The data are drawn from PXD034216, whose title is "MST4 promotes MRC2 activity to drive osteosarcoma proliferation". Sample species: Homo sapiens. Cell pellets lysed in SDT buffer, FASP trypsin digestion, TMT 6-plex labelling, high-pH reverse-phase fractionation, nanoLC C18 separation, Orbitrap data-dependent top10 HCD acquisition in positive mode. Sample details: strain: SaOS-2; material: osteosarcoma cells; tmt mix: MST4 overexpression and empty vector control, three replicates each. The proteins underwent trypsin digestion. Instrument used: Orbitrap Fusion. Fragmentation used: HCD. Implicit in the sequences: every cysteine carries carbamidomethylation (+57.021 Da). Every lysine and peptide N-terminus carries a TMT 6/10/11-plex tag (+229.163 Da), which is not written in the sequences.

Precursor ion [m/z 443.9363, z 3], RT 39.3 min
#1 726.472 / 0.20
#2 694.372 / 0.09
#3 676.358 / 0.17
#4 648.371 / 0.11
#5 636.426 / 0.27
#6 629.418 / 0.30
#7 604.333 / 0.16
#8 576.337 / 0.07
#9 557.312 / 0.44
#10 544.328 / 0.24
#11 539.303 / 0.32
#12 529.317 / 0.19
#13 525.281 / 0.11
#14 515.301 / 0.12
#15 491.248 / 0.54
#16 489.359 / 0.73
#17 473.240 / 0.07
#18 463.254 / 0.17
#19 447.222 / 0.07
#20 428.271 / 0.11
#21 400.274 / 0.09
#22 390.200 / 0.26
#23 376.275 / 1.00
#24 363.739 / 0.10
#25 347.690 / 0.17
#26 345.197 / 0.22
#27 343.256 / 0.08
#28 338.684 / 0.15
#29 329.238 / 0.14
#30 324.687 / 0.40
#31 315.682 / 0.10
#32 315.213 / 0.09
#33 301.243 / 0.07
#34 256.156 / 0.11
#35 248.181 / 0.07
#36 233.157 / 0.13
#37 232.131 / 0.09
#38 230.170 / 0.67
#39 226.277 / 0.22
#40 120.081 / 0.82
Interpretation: CTLPLT[-18.0106]GK
ID confidence: 85%
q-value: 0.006
From protein: Succinyl-CoA:3-ketoacid coenzyme A transferase 1, mitochondrial (OXCT1, P55809)
Location: 456-463
Protein's organism: Homo sapiens
Precursor neutral mass: 1328.787 Da
Order not shown by the fragments: L5-G7
Peak annotations:
230.170 → intact tag
315.213 → y4++
363.739 → y5++
376.275 → y1
390.200 → b1
463.254 → a2
473.240 → b2-H2O
491.248 → b2
576.337 → a3
604.333 → b3
629.418 → y4
726.472 → y5